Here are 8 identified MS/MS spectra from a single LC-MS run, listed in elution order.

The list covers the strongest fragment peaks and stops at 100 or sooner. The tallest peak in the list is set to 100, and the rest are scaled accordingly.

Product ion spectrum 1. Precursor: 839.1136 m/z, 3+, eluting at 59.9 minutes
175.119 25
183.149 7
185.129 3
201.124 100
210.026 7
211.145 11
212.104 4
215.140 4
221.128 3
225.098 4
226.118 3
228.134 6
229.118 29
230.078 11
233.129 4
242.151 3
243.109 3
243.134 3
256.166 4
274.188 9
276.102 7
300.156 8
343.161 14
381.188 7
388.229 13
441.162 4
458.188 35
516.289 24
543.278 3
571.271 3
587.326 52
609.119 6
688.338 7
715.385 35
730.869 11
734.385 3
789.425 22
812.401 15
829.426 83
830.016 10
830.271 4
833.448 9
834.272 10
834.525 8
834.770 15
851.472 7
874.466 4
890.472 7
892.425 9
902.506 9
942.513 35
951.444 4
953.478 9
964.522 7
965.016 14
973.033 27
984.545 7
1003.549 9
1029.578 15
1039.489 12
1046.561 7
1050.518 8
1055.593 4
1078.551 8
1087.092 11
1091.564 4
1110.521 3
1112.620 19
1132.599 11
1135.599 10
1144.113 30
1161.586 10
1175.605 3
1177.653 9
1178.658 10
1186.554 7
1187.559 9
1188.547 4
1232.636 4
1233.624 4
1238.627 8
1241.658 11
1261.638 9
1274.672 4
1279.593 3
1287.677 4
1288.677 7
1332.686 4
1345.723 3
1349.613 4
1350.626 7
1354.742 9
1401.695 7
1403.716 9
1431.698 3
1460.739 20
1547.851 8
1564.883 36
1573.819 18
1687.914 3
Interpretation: DINDLGVSHPILEGLLNQAQNVR
Chance of being right: 99%
Close rivals: nothing close
Precursor mass error: -0.0 ppm
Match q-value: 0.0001
From protein: Slr1103 protein (slr1103, P72747)
Neutral mass: 2514.319 Da
Marked peaks:
m/z 201.124: a2
m/z 829.426: y7
m/z 587.326: y5
m/z 1564.883: y14
m/z 942.513: y8
m/z 715.385: y6
m/z 458.188: b4
m/z 1144.113: y21²⁺
m/z 229.118: b2
m/z 973.033: y18²⁺
m/z 175.119: y1
m/z 516.289: y4
m/z 1460.739: b14
m/z 1112.620: y10
m/z 1573.819: b15
m/z 1029.578: y19²⁺
m/z 812.401: y7-NH3
m/z 343.161: b3
m/z 965.016: b18²⁺
m/z 388.229: y3
m/z 730.869: b14²⁺
m/z 230.078: internal-ND
m/z 211.145: internal-PI
m/z 1087.092: y20²⁺
m/z 1241.658: y11
m/z 1135.599: y21-NH3²⁺
m/z 1161.586: b11
m/z 1354.742: y12
m/z 1403.716: b13
m/z 274.188: y2
m/z 1547.851: y14-NH3
m/z 300.156: internal-LEG
m/z 381.188: internal-GVSH
m/z 183.149: internal-PI-CO
m/z 964.522: y18-NH3²⁺
m/z 851.472: y15²⁺
m/z 228.134: internal-IN
m/z 951.444: b9
m/z 1055.593: y9
m/z 1274.672: b12
m/z 225.098: internal-SH
m/z 441.162: b4-NH3
m/z 215.140: internal-LE-CO
m/z 243.109: internal-NQ
m/z 543.278: a5
m/z 243.134: internal-LE
m/z 571.271: b5

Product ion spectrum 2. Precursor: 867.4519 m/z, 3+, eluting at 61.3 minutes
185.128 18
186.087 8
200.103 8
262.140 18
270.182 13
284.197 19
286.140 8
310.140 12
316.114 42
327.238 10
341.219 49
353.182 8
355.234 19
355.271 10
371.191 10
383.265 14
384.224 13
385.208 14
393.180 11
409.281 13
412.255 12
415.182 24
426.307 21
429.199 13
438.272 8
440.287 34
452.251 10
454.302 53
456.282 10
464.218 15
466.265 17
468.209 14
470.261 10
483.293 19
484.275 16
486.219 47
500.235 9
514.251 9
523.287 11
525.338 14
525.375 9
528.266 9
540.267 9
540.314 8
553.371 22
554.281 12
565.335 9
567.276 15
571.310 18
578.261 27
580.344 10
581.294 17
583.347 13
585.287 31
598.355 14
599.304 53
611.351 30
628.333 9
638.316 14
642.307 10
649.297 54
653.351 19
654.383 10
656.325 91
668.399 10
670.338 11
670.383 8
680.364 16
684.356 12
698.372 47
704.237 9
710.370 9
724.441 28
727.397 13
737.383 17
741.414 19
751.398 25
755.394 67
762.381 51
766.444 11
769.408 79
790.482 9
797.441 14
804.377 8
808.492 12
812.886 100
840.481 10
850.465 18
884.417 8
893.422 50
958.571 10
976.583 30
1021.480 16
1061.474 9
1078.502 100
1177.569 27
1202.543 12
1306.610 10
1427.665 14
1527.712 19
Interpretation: ELGGKIPIPAPPDLGNFEGFEAGFK
Chance of being right: 90%
Close rivals: nothing close
Precursor mass error: +0.6 ppm
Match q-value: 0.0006
From protein: Light-dependent protochlorophyllide reductase (por, Q59987)
Neutral mass: 2599.334 Da
Marked peaks:
m/z 812.886: y15²⁺
m/z 976.583: b10
m/z 1527.712: y14
m/z 598.355: b6
m/z 1202.543: y11
m/z 808.492: b8
m/z 958.571: b10-H2O
m/z 580.344: b6-H2O
m/z 790.482: b8-H2O
m/z 884.417: y8
m/z 804.377: y15-NH3²⁺

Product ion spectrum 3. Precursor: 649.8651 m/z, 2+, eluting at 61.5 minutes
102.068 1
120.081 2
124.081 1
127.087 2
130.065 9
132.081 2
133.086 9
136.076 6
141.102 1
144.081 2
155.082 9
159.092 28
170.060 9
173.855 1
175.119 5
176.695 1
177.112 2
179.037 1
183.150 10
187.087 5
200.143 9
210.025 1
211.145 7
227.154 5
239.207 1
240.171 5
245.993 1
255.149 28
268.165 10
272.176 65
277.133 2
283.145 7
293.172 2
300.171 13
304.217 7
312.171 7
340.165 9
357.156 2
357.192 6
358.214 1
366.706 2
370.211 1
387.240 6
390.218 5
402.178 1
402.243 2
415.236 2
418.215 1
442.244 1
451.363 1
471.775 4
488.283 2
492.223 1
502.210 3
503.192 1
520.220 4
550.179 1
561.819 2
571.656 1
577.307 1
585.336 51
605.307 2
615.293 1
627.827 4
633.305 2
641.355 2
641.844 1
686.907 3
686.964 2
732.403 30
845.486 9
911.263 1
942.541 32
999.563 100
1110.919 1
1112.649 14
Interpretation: WLGPIFPALER
Chance of being right: 99%
Close rivals: nothing close
Precursor mass error: -2.0 ppm
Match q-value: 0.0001
From protein: Slr0341 protein (slr0341, Q55633)
Neutral mass: 1297.716 Da
Marked peaks:
m/z 999.563: y9
m/z 272.176: a2
m/z 585.336: y5
m/z 942.541: y8
m/z 732.403: y6
m/z 159.092: imm W
m/z 1112.649: y10
m/z 300.171: b2
m/z 183.150: internal-PI-CO
m/z 268.165: internal-LGP
m/z 155.082: internal-GP
m/z 845.486: y7
m/z 211.145: internal-PI
m/z 357.192: b3
m/z 175.119: y1
m/z 471.775: y8²⁺
m/z 127.087: internal-GP-CO
m/z 120.081: imm F
m/z 366.706: y6²⁺
m/z 488.283: y4
m/z 293.172: y5²⁺
m/z 415.236: internal-GPIF
m/z 641.355: precursor-NH3²⁺
m/z 358.214: internal-PIF

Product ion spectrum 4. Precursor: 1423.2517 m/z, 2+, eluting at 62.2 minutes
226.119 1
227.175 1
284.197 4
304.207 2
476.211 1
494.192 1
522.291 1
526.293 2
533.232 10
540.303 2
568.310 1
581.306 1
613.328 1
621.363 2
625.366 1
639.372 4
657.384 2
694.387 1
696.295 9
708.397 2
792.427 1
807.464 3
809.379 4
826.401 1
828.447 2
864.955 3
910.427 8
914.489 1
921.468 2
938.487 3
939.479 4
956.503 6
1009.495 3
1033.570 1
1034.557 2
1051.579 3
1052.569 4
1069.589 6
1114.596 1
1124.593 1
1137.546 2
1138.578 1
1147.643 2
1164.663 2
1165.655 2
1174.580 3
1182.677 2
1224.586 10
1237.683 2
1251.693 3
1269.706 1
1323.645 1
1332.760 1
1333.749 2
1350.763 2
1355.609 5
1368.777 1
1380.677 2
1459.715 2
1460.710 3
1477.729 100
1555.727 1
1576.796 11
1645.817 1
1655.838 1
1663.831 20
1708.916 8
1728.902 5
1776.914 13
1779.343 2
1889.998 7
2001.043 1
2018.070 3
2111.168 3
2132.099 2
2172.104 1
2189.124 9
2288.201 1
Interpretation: LLETTVGNQLLSVPGVSQVTLYGGDER
Chance of being right: 99%
Close rivals: nothing close
Precursor mass error: +0.7 ppm
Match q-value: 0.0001
From protein: Cation or drug efflux system protein (slr0794, Q55935)
Neutral mass: 2844.489 Da
Marked peaks:
m/z 1477.729: y14
m/z 1663.831: y16
m/z 1776.914: y17
m/z 1576.796: y15
m/z 533.232: y5
m/z 1224.586: y11
m/z 696.295: y6
m/z 2189.124: y21
m/z 910.427: y8
m/z 1889.998: y18
m/z 1069.589: b10
m/z 956.503: b9
m/z 639.372: b6-H2O
m/z 1052.569: b10-NH3
m/z 939.479: b9-NH3
m/z 809.379: y7
m/z 1051.579: b10-H2O
m/z 1251.693: b12-H2O
m/z 1460.710: y14-NH3
m/z 1009.495: y9
m/z 2018.070: y19
m/z 938.487: b9-H2O
m/z 1350.763: b13-H2O
m/z 540.303: b5-H2O
m/z 1182.677: b11
m/z 1380.677: y13
m/z 1137.546: y10
m/z 2132.099: y20
m/z 1165.655: b11-NH3
m/z 1459.715: y14-H2O
m/z 657.384: b6
m/z 1164.663: b11-H2O
m/z 828.447: b8
m/z 1368.777: b13
m/z 2288.201: y22
m/z 476.211: y4
m/z 1323.645: y12
m/z 2172.104: y21-NH3
m/z 227.175: b2
m/z 1645.817: y16-H2O
m/z 2001.043: y19-NH3
m/z 568.310: internal-PGVSQV
m/z 1269.706: b12

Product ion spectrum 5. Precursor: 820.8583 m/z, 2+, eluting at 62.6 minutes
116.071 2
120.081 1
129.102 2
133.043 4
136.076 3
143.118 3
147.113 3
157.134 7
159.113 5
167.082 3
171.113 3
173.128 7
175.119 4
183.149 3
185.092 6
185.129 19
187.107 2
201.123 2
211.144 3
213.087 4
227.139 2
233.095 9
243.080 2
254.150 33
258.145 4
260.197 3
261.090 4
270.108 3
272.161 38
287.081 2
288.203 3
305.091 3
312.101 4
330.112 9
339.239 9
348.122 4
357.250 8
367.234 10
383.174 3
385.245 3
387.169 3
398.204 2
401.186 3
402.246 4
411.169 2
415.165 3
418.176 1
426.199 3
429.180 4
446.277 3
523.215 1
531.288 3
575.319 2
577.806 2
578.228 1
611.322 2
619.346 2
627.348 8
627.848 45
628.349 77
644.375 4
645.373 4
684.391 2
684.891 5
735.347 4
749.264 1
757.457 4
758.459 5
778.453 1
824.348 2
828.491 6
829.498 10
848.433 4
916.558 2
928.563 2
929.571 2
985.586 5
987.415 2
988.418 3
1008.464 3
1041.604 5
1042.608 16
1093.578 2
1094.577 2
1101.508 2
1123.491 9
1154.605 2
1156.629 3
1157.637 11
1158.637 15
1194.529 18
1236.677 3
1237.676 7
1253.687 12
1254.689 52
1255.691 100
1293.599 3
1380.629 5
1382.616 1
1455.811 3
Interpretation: EMSVADC[Carbamidomethyl]LC[Carbamidomethyl]EWLK
Chance of being right: 90%
Close rivals: nothing close
Precursor mass error: -1.5 ppm
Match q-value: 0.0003
From protein: Gamma-glutamyl phosphate reductase 2 (proA2, Q55167)
Neutral mass: 1639.702 Da
Marked peaks:
m/z 1194.529: y9
m/z 1123.491: y8
m/z 330.112: b3-H2O
m/z 233.095: a2
m/z 1380.629: y11
m/z 348.122: b3
m/z 133.043: imm C(cam)
m/z 735.347: y5
m/z 261.090: b2
m/z 429.180: b4-H2O
m/z 848.433: y6
m/z 446.277: y3
m/z 1008.464: y7
m/z 147.113: y1
m/z 260.197: y2
m/z 1293.599: y10
m/z 243.080: b2-H2O
m/z 129.102: y1-H2O
m/z 575.319: y4

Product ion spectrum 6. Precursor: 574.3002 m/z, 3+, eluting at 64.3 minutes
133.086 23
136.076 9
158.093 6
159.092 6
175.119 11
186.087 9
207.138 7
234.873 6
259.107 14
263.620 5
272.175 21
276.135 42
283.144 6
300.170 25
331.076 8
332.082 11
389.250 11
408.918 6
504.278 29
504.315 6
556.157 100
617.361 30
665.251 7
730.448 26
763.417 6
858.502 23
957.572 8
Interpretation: NASYNDVVQLLDTLR
Chance of being right: 99%
Close rivals: nothing close
Precursor mass error: -0.2 ppm
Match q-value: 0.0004
From protein: Putative biopolymer transport protein ExbD (slr0678, P72942)
Neutral mass: 1719.879 Da
Marked peaks:
m/z 617.361: y5
m/z 504.278: y4
m/z 730.448: y6
m/z 858.502: y7
m/z 389.250: y3
m/z 175.119: y1
m/z 136.076: imm Y
m/z 186.087: b2
m/z 957.572: y8
m/z 665.251: b6
m/z 158.093: a2

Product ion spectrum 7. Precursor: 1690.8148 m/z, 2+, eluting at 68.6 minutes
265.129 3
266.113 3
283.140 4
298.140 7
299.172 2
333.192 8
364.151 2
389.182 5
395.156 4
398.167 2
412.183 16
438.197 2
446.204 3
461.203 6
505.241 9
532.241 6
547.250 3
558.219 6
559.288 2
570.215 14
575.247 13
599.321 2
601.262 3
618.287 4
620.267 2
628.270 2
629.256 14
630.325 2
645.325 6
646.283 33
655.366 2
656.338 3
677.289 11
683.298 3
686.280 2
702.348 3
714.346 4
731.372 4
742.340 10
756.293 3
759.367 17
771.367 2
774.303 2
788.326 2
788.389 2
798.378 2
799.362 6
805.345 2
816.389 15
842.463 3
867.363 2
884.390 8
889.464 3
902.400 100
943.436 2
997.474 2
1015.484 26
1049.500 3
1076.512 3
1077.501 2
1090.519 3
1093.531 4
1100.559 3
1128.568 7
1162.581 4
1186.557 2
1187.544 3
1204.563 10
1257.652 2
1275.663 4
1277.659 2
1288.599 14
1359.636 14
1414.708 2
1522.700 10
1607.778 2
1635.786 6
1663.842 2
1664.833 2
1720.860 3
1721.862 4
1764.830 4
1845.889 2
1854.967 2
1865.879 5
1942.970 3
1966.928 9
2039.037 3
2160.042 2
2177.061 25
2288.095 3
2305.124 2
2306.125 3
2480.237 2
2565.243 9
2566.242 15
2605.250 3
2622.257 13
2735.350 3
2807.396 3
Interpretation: NPAEYALGPYQPITTELYAC[Carbamidomethyl]ILPQGDGDWK
Chance of being right: 99%
Close rivals: nothing close
Precursor mass error: +2.4 ppm
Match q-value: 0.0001
From protein: Sll0064 protein (sll0064, Q55146)
Neutral mass: 3379.615 Da
Marked peaks:
m/z 902.400: y8
m/z 646.283: b6
m/z 1015.484: y9
m/z 2177.061: y19
m/z 759.367: b7
m/z 412.183: b4
m/z 2566.242: y22 iso1
m/z 816.389: b8
m/z 1359.636: y12
m/z 570.215: internal-PQGDGD
m/z 1288.599: y11
m/z 629.256: b6-NH3
m/z 575.247: b5
m/z 2622.257: y23
m/z 677.289: y6
m/z 742.340: b7-NH3
m/z 1522.700: y13
m/z 1204.563: b11
m/z 505.241: y4
m/z 1966.928: y17
m/z 2565.243: y22
m/z 333.192: y2
m/z 884.390: y8-H2O
m/z 1128.568: y10
m/z 298.140: internal-PAE
m/z 558.219: b5-NH3
m/z 461.203: internal-PAEY
m/z 799.362: b8-NH3
m/z 1635.786: y14
m/z 532.241: internal-PAEYA
m/z 645.325: internal-PAEYAL
m/z 389.182: internal-PYQ
m/z 1865.879: y16
m/z 283.140: b3
m/z 1764.830: y15
m/z 395.156: b4-NH3
m/z 618.287: a6
m/z 731.372: a7
m/z 2735.350: y24
m/z 547.250: a5
m/z 2306.125: y20 iso1
m/z 2288.095: y20-NH3
m/z 446.204: internal-GPYQ
m/z 265.129: b3-H2O
m/z 1187.544: b11-NH3
m/z 1076.512: b10
m/z 266.113: b3-NH3
m/z 2605.250: y23-NH3
m/z 1414.708: b13
m/z 620.267: y5
m/z 599.321: internal-PYQPI
m/z 655.366: internal-PITTEL
m/z 2160.042: y19-NH3
m/z 398.167: internal-PQGD
m/z 364.151: internal-AEY
m/z 997.474: y9-H2O
m/z 798.378: b8-H2O
m/z 1186.557: b11-H2O
m/z 628.270: b6-H2O
m/z 788.326: y7-NH3
m/z 2305.124: y20
m/z 788.389: a8
m/z 805.345: y7

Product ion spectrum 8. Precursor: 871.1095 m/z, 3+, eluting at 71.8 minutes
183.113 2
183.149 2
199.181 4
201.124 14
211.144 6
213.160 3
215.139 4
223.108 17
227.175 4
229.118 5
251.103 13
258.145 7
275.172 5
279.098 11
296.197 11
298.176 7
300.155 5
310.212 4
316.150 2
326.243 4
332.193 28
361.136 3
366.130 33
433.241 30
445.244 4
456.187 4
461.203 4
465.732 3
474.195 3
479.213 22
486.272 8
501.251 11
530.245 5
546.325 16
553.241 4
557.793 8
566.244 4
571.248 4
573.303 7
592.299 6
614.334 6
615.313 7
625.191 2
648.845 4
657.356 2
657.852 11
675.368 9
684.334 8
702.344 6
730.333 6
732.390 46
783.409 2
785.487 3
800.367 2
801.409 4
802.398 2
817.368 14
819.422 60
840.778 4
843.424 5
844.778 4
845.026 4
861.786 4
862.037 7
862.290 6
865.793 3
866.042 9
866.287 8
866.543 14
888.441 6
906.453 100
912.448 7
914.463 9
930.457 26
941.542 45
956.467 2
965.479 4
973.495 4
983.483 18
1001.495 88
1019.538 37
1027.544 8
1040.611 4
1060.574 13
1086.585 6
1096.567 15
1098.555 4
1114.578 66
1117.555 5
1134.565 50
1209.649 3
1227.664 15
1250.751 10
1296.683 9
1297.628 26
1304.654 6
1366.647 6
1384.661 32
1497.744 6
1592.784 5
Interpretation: SPLFQEDLALLSYDLSSGELTGQK
Chance of being right: 95%
Close rivals: nothing close
Precursor mass error: +0.1 ppm
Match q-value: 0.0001
From protein: Glutamine-dependent NAD(+) synthetase (nadE, P74292)
Neutral mass: 2610.307 Da
Marked peaks:
m/z 906.453: y9
m/z 1001.495: b9
m/z 1114.578: b10
m/z 819.422: y8
m/z 1134.565: y11
m/z 732.390: y7
m/z 1019.538: y10
m/z 366.130: internal-SYD
m/z 1384.661: y13
m/z 433.241: y4
m/z 332.193: y3
m/z 930.457: b8
m/z 1297.628: y12
m/z 479.213: internal-LSYD
m/z 983.483: b9-H2O
m/z 223.108: internal-SY-CO
m/z 546.325: y5
m/z 1096.567: b10-H2O
m/z 1227.664: b11
m/z 201.124: internal-LS
m/z 817.368: b7
m/z 251.103: internal-SY
m/z 279.098: internal-YD
m/z 675.368: y6
m/z 1296.683: b12-H2O
m/z 684.334: b6-H2O
m/z 486.272: internal-PLFQ
m/z 258.145: y2-NH3
m/z 573.303: b5
m/z 615.313: internal-PLFQE
m/z 912.448: b8-H2O
m/z 298.176: b3
m/z 702.344: b6
m/z 1497.744: y14
m/z 1086.585: a10
m/z 1366.647: y13-H2O
m/z 888.441: y9-H2O
m/z 211.144: internal-PL
m/z 275.172: y2
m/z 1592.784: b14
m/z 300.155: internal-DLA
m/z 229.118: internal-DL
m/z 801.409: y8-H2O
m/z 199.181: internal-LL-CO
m/z 973.495: a9
m/z 215.139: internal-LT
m/z 445.244: b4
m/z 227.175: internal-LL
m/z 1209.649: b11-H2O
m/z 361.136: internal-SSGE
m/z 316.150: internal-DLS
m/z 183.149: internal-PL-CO
m/z 657.356: y6-H2O
m/z 183.113: internal-LS-H2O
m/z 802.398: y8-NH3

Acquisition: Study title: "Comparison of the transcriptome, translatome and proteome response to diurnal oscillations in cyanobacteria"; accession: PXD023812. The sample comes from Synechocystis sp. PCC 6803 substr. GT-I. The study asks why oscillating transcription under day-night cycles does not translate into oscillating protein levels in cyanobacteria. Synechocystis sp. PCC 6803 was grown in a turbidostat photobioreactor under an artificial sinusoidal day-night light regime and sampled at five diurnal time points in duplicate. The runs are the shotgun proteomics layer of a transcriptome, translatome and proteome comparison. Conditions of this sample: strain: PCC 6803 substrain GT-I; material: cells; medium: BG-11; setting: turbidostat photobioreactor, artificial day-night light regime, 7% CO2. Proteins were proteolysed with trypsin. MS2 spectra: HCD, acquired on Q Exactive HF.